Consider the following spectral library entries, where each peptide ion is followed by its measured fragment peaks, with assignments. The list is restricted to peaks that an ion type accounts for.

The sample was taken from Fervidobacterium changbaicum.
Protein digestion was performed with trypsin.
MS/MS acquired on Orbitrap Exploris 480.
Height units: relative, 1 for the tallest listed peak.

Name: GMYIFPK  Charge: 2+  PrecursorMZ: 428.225
120.081/0.14 imm(F)
129.102/0.17 y1-H2O
130.086/0.08 y1-NH3
136.076/0.62 imm(Y)
147.113/0.18 y1
161.074/0.48 a2
189.069/0.11 b2
217.133/0.03 int FP-CO
226.155/0.13 y2-H2O
244.165/1.00 y2
245.129/0.05 int FP
249.159/0.21 int YI-CO
277.154/0.17 int YI
391.233/0.36 y3
504.316/0.10 y4
667.379/0.26 y5
Estimated confidence: 0.99

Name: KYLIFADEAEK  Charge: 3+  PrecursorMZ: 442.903
120.081/1.00 imm(F)
129.102/0.47 y1-H2O
130.086/0.08 y1-NH3
136.076/0.30 imm(Y)
147.113/0.17 y1
187.071/0.05 int AD
219.112/0.05 int FA
258.145/0.06 y2-H2O
276.156/0.06 y2
316.115/0.07 int ADE
347.190/0.06 y3
405.250/0.07 b3
476.233/0.05 y4
518.332/0.16 b4
591.259/0.12 y5
662.296/0.10 y6
Estimated confidence: 0.99

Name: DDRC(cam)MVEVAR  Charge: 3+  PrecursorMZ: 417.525
133.043/0.13 imm(C(cam))
158.092/0.22 y1-NH3
175.119/0.78 y1
229.127/0.21 y2-NH3
246.156/0.24 y2
345.225/0.51 y3
387.159/0.15 b3
456.254/0.23 y4-H2O
474.267/1.00 y4
547.190/0.40 b4
573.333/0.28 y5
650.239/0.28 a5
678.233/0.43 b5
Estimated confidence: 0.99